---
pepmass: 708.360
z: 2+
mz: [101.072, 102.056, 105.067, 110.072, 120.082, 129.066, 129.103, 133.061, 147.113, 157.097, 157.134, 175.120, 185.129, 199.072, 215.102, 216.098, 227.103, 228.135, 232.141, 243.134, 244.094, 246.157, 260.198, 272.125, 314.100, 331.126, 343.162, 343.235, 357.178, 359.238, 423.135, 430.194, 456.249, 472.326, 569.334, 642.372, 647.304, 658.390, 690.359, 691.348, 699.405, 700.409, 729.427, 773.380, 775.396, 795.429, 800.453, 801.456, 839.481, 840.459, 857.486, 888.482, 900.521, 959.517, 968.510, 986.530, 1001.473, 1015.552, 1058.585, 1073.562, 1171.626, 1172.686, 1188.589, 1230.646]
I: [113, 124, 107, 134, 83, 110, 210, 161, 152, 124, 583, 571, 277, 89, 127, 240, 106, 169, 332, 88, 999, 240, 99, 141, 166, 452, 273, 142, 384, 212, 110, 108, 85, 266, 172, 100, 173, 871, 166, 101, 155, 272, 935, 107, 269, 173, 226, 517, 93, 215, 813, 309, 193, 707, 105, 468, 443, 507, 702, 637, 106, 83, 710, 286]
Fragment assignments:
ion	m/z
y7	729.427
y6	658.390
y8	857.486
y11	1188.589
y10	1073.562
y1	175.120
y9	986.530
b4	343.162
y4	472.326
y2	246.157
y8-NH3	840.459
y3	359.238
b3	228.135
internal GVD	272.125
imm. E	102.056
a2	101.072
b2	129.066
b5	430.194
y9-H2O	968.510
y8-H2O	839.481
Match: AGVDSEQAGEILAR
Confidence: almost certain
Calculated mass: 1414.7052 Da
Matched intensity: 39%
Species: Streptomyces rimosus
Measured neutral mass: 1414.705 Da

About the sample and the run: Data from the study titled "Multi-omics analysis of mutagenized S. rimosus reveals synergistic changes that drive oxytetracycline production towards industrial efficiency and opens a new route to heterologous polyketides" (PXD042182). The biological material was derived from Streptomyces rimosus subsp. rimosus. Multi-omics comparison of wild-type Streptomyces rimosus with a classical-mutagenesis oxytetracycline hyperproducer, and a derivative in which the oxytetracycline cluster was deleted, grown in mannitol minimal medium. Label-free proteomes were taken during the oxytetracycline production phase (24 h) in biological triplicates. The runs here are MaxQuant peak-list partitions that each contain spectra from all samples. Recorded for this sample: material: cells. Digest: trypsin. These spectra were measured on Q Exactive HF. Note that fragments of known charge are reported as if singly charged.